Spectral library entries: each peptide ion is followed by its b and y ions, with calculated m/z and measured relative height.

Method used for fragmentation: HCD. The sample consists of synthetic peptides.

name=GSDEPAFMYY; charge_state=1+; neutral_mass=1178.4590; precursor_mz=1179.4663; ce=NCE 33
#m/z,abundance,ion
145.06,6,b2
182.08,7,y1
260.09,38,b3
345.14,100,y2
389.13,63,b4
476.18,7,y3
486.18,17,b5
557.22,58,b6
623.25,8,y4
694.29,2,y5
704.29,51,b7
791.34,27,y6
835.33,23,b8
998.39,5,b9
//

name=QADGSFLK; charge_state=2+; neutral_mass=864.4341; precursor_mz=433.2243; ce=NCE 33
#m/z,abundance,ion
147.11,100,y1
200.10,6,b2
260.20,57,y2
333.68,3,y6++
407.27,26,y3
459.18,1,b5
494.30,23,y4
551.32,66,y5
666.35,73,y6
719.34,5,b7
737.38,17,y7
//

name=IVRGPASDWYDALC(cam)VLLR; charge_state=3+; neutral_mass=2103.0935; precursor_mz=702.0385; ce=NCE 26
#m/z,abundance,ion
175.12,22,y1
213.16,6,b2
288.20,32,y2
330.70,12,y5++
369.26,6,b3
387.24,11,y6++
398.72,8,b8++
401.29,21,y3
422.76,2,y7++
480.27,2,y8++
491.76,33,b9++
500.36,27,y4
561.80,11,y9++
573.29,18,b10++
594.37,6,b6
630.80,50,b11++
654.84,3,y10++
660.39,100,y5
666.32,42,b12++
681.40,11,b7
722.86,13,b13++
755.87,6,y12++
773.47,55,y6
796.43,47,b8
802.88,8,b14++
839.92,6,y14++
844.51,41,y7
852.41,8,b15++
946.48,2,y16++
959.53,91,y8
982.51,58,b9
1122.60,25,y9
1145.57,11,b10
1260.60,7,b11
1331.64,10,b12
1444.72,3,b13
//

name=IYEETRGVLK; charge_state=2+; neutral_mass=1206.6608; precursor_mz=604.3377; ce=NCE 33
#m/z,abundance,ion
147.11,27,y1
260.20,15,y2
277.15,21,b2
401.74,1,y7++
406.20,4,b3
416.29,3,y4
425.21,2,b7++
466.26,11,y8++
474.74,1,b8++
547.80,56,y9++
572.39,3,y5
673.44,20,y6
792.39,3,b6
802.48,29,y7
849.41,6,b7
931.52,100,y8
948.48,29,b8
1061.56,18,b9
1094.58,54,y9
//

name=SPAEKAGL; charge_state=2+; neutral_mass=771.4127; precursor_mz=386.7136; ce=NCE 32
#m/z,abundance,ion
132.10,12,y1
185.09,23,b2
189.12,7,y2
256.13,5,b3
260.16,2,y3
343.20,100,y7++
385.17,2,b4
388.26,30,y4
517.30,32,y5
584.30,2,b6
588.34,80,y6
641.33,2,b7
685.39,6,y7
//

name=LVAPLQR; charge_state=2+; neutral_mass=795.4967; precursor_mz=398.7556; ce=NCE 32
#m/z,abundance,ion
175.12,100,y1
213.16,27,b2
257.16,23,y4++
303.18,11,y2
416.26,12,y3
513.31,63,y4
584.35,89,y5
683.42,17,y6
//